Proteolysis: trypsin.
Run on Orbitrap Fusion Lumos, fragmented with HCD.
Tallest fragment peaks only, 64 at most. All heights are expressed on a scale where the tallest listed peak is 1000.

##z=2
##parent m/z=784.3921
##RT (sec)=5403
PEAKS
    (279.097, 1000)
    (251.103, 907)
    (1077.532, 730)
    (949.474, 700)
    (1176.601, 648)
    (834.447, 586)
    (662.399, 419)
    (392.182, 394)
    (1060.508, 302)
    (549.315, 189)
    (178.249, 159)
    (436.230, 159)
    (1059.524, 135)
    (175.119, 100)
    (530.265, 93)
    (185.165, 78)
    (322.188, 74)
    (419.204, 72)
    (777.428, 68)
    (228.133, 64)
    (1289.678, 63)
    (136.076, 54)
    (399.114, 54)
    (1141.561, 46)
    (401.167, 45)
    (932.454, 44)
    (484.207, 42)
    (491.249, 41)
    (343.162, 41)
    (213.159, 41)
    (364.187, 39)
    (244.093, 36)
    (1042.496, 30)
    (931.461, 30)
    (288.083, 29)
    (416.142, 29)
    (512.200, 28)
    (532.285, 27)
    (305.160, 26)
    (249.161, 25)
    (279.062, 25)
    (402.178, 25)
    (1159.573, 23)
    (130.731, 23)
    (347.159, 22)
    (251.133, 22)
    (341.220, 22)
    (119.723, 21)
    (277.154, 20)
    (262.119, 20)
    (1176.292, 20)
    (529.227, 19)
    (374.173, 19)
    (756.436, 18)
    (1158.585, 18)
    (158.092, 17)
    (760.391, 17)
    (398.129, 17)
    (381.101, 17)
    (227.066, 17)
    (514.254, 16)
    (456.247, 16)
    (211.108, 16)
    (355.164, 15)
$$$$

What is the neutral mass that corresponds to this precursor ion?
The calculation (m/z − 1.00728) × 2 returns 1566.770 Da.

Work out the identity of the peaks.
175.119 [y1 +R], 322.188 [y2 +F], 436.230 [y3 +N], 549.315 [y4 +I], 662.399 [y5 +I], 777.428 [y6 +D], 834.447 [y7 +G], 949.474 [y8 +D], 1077.532 [y9 +Q], 1176.601 [y10 +V], 1289.678 [y11 +I], 279.097 [b2 +DY], 392.182 [b3 +I], 491.249 [b4 +V], 158.092 [y1-NH3], 305.160 [y2-NH3], 419.204 [y3-NH3], 532.285 [y4-NH3], 931.461 [y8-H2O], 932.454 [y8-NH3], 1059.524 [y9-H2O], 1060.508 [y9-NH3], 530.265 [y9-H2O^2+], 1158.585 [y10-H2O], 1159.573 [y10-NH3], 374.173 [b3-H2O], 251.103 [a2], 364.187 [a3], 185.165 [int(IV-CO)], 213.159 [int(IV)], 228.133 [int(VQ)], 244.093 [int(QD)], 249.161 [int(YI-CO)], 262.119 [int(NF)], 277.154 [int(YI)], 288.083 [int(DGD)], 341.220 [int(IVQ)], 343.162 [int(VQD)], 401.167 [int(DGDI)], 416.142 [int(QDGD)], 456.247 [int(IVQD)], 136.076 [immonium Y]

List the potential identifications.
  DYIVQDGDIINFR, probability 99%

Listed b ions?
b2, b3 and b4.

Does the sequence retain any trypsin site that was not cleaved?
It has none.

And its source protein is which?
Ribosome-binding ATPase YchF (ychF, Q2RFN0), residues 342 to 354 (shared; other genes: 1).

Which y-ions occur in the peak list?
y1, y2, y3, y4, y5, y6, y7, y8, y9, y10 and y11.